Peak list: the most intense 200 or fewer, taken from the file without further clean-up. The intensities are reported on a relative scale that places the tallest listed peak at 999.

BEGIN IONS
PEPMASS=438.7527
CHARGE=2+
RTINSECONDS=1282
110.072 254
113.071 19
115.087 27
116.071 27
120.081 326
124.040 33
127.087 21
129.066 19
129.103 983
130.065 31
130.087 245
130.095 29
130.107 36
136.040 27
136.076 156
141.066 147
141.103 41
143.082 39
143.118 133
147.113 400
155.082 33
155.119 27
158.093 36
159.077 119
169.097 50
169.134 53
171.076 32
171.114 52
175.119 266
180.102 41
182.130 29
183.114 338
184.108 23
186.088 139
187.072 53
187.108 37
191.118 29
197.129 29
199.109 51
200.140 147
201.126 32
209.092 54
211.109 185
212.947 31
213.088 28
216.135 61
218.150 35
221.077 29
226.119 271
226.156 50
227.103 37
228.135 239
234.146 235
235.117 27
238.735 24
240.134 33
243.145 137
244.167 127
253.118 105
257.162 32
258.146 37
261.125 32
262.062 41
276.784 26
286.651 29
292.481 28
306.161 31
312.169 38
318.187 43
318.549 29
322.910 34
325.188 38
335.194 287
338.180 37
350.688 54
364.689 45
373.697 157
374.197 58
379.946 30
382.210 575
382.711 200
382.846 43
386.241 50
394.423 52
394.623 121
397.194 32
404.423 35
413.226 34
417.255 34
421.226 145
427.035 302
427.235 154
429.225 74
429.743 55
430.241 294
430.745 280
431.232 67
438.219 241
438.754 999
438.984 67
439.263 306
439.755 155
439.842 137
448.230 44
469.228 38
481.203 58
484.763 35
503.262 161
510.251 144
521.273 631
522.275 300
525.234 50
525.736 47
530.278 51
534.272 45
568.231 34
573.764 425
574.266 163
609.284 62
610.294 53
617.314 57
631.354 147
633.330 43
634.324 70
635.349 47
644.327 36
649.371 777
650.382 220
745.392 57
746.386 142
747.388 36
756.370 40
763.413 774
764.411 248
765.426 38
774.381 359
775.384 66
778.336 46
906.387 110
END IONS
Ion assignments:
129.103  y1-H2O
130.087  y1-NH3
147.113  y1
200.140  a2
211.109  b2-NH3
216.135  y2-H2O
228.135  b2
234.146  y2
243.145  int. NK
325.188  y5^2
335.194  y3
373.697  y6-NH3^2
374.197  y6-NH3^2 iso1
382.210  y6^2
382.711  y6^2 iso1
429.225  int. NKW
429.743  precursor-H2O^2
430.241  precursor-NH3^2
430.745  precursor-NH3^2 iso1
438.754  precursor^2
503.262  y4-H2O
521.273  y4
522.275  y4 iso1
530.278  int. NKWT
631.354  y5-H2O
649.371  y5
746.386  y6-NH3
747.388  y6-NH3 iso1
763.413  y6
764.411  y6 iso1
Hits:
- LNKWTSK: confident
Modified residues: none
Chemical formula: C40H65N11O11
Matched intensity: 51%
Bonds covered: 6 of 6
Organism: Homo sapiens
Observed mass: 875.491 Da

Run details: The sample material stems from Homo sapiens. Digestion enzyme: trypsin. Peptides were fragmented with HCD.